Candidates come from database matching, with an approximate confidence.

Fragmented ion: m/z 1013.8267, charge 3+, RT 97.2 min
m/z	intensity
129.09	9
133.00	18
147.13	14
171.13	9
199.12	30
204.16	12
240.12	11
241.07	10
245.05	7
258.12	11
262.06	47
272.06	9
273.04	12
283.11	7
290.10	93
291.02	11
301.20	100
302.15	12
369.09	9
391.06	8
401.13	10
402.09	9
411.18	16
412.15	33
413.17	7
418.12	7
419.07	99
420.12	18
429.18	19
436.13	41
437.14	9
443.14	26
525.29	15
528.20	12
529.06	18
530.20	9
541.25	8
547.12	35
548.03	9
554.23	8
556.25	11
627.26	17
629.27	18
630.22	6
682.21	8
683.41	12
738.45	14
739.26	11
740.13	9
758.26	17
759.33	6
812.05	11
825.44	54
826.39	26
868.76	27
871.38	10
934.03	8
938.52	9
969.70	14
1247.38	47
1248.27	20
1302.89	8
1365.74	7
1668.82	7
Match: C[+57.0215]EEQPTEDIAMIEQPSKDIPVTVQPGK
Confidence: confident
Mods: carbamidomethylation on C1; Formula: C129H211N33O47S2; Intensity explained: 67%; Bonds covered: 15 of 26; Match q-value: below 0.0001; Precursor neutral mass: 3038.458 Da; Residues the ladder does not order: C1-E2, P5-I9, M11-I12, E13-Q14, P15-D18, P20-V21
Ion assignments:
- y1-H2O, 129.09
- a1, 133.00
- y1, 147.13
- y2, 204.16
- a2, 262.06
- b2-H2O, 272.06
- b2-NH3, 273.04
- y3-H2O, 283.11
- b2, 290.10
- y3, 301.20
- a3, 391.06
- b3-H2O, 401.13
- y4-H2O, 411.18
- y4-NH3, 412.15
- b3, 419.07
- b3 M+1, 420.12
- y4, 429.18
- y5, 528.20
- b4-H2O, 529.06
- b4, 547.12
- b4 M+1, 548.03
- y6, 629.27
- y6 M+1, 630.22
- y13++, 683.41
- y14-H2O++, 738.45
- y15++, 812.05
- y8, 825.44
- y8 M+1, 826.39
- y17++, 934.03
- y9, 938.52
- y18++, 969.70
- y23++, 1247.38
- y13, 1365.74

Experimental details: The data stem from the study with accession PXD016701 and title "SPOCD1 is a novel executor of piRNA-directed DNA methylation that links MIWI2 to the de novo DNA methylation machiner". The sample originates from Mus musculus. Conditions of this sample: material: foetal testis; time: embryonic day 16.5; genotype: Spocd1 HA-tagged (Spocd1HA/+); treatment: benzonase; extract: anti-HA immunoprecipitation. The peptides come from proteins digested with trypsin. Instrument: Orbitrap Fusion Lumos (fragmentation by HCD). Fragment m/z values are accurate only to about 0.5.